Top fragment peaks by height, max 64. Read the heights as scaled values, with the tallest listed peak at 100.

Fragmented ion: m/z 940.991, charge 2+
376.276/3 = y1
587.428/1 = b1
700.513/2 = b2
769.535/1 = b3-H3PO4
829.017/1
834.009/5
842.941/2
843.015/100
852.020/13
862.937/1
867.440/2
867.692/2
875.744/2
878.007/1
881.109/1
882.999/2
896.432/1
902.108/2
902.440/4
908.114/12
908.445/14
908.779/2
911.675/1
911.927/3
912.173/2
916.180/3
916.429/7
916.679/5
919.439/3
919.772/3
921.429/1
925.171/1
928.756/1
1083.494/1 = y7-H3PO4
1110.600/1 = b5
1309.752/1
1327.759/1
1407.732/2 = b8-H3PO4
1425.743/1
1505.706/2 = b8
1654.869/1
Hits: {"(tmt)-K(tmt)LS(ph)NES(ph)IDK(tmt)": 0.90}
Formula: C67[13C]12H138N15[15N]3O29P2; Theoretical neutral mass: 1879.9666 Da; Bond coverage: 4 of 8; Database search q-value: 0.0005; Protein match: Uncharacterized protein (PF3D7_1026600, Q8IJD6); Location: 1186-1194; Taxon: Plasmodium falciparum; Measured neutral mass: 1879.967 Da

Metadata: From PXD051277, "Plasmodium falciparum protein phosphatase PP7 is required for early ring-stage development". Sampled organism(s): Plasmodium falciparum 3D7. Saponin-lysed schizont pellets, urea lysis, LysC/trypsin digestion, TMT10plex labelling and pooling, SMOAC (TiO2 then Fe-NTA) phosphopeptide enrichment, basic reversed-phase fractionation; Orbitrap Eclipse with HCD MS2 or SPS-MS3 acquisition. Conditions of this sample: strain: 3D7 DiCre PP7-HA:loxP; material: schizonts (saponin-lysed parasite pellet); medium: RPMI 1640 with Albumax II in human erythrocytes; extract: SMOAC phosphopeptide enrichment, basic reversed-phase fractionation; tmt channels: vehicle (DMSO) vs rapamycin-induced PP7 disruption, 5 each; fraction: fraction 4. The peptides result from digestion with trypsin. These are CID spectra acquired on Orbitrap Eclipse.